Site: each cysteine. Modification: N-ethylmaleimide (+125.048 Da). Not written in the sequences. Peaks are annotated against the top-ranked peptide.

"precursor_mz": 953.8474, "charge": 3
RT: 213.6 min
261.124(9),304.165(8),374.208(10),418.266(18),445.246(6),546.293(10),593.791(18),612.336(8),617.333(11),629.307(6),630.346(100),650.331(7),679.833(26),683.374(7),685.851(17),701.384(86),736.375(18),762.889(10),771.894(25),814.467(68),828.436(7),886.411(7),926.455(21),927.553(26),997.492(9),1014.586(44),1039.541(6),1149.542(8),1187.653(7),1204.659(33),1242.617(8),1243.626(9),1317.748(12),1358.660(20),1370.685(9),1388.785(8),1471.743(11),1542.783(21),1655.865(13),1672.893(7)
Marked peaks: 261.124 = PY internal, 304.165 = IW[Trp->Kynurenin] internal, 374.208 = PYL internal, 418.266 = y(4), 445.246 = PYLA internal, 546.293 = b(5), 612.336 = y(6)-H2O, 617.333 = b(6), 630.346 = y(6), 679.833 = b(14)(2+), 683.374 = y(7)-H2O, 701.384 = y(7), 736.375 = b(15)(2+), 762.889 = b(16)-H2O(2+), 771.894 = b(16)(2+), 814.467 = y(8), 828.436 = b(17)(2+), 927.553 = y(9), 997.492 = b(10)-NH3, 1014.586 = y(10), 1204.659 = y(11), 1243.626 = b(13), 1317.748 = y(12), 1358.660 = b(14), 1388.785 = y(13), 1471.743 = b(15), 1542.783 = b(16), 1655.865 = b(17)
Proposed peptide: ATPYLAGDKPSAADIAIW[Trp->Kynurenin]SLLAPDGTLK
Match confidence: about even, 40%
Observed mass: 2858.520 Da

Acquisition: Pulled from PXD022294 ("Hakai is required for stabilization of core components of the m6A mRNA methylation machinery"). Material from Drosophila melanogaster was analysed. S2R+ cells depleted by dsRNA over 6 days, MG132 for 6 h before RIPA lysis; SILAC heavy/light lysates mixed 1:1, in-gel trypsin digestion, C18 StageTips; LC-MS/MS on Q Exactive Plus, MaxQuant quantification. Sample conditions: strain: S2R+; material: cells; genotype: control knockdown (lacZ dsRNA). For digestion, trypsin was used. Spectra from Q Exactive Plus, fragmentation method HCD.